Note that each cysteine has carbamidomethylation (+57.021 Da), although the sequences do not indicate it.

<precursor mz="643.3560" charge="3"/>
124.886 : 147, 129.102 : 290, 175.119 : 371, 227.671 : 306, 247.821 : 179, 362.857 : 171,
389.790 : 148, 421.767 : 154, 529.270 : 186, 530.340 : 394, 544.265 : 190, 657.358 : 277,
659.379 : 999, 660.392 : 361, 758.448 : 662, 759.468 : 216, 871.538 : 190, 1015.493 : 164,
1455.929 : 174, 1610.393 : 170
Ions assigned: 175.119 is y1 +R, 530.340 is y4 +QVK, 659.379 is y5 +E, 758.448 is y6 +V, 871.538 is y7 +I, 544.265 is b5
Leading candidate: QNLTSANITNIVEQVKR
Match confidence: 0.90
Share of listed intensity explained: 49%; Bonds covered: 6 of 16; Peptide ends: one end was not made by the enzyme

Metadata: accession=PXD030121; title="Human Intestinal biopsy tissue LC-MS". Biological source: Homo sapiens. Digestion enzyme: trypsin. Instrument: Orbitrap Exploris 480, HCD.